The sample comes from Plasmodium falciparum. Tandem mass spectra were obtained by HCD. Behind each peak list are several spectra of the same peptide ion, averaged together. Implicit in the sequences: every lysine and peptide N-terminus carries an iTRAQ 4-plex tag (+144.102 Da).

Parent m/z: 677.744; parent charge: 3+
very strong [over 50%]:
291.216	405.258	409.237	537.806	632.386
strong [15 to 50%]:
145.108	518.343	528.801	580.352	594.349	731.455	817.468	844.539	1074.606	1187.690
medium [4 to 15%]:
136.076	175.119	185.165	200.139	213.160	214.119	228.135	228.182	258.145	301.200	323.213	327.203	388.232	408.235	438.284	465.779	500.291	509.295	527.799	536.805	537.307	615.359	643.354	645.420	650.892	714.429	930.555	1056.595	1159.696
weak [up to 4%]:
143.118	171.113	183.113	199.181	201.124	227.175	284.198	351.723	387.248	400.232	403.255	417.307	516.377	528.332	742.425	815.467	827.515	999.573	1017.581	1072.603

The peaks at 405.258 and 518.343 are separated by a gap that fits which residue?
Gap of 113.085 observed, consistent with residue mass 113.084 for leucine or isoleucine (L/I).

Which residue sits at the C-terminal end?
It is lysine (K).

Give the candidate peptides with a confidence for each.
KVEGDISGLLVNINK - firm

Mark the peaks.
- 143.118: int(GL-CO)
- 145.108: intact tag
- 171.113: int(GL)
- 183.113: int(IS-H2O)
- 185.165: int(LV-CO)
- 199.181: int(LL-CO)
- 200.139: int(NI-CO)
- 201.124: int(IS)
- 213.160: int(LV)
- 214.119: int(VN)
- 227.175: int(LL)
- 228.135: int(NI)
- 258.145: int(ISG)
- 284.198: int(GLL)
- 291.216: y1
- 323.213: b3^2
- 327.203: int(LVN)
- 351.723: b4^2
- 387.248: y2-H2O
- 388.232: y2-NH3
- 400.232: b5-H2O^2
- 405.258: y2
- 409.237: b5^2
- 417.307: b1
- 465.779: b6^2
- 500.291: b7-H2O^2
- 509.295: b7^2
- 516.377: b2
- 518.343: y3
- 528.801: b8-H2O^2
- 537.806: b8^2
- 594.349: b9^2
- 615.359: y4-NH3
- 632.386: y4
- 645.420: b3
- 650.892: b10^2
- 714.429: y5-NH3
- 731.455: y5
- 817.468: b5
- 827.515: y6-NH3
- 844.539: y6
- 930.555: b6
- 999.573: b7-H2O
- 1017.581: b7
- 1056.595: b8-H2O
- 1074.606: b8
- 1159.696: a9
- 1187.690: b9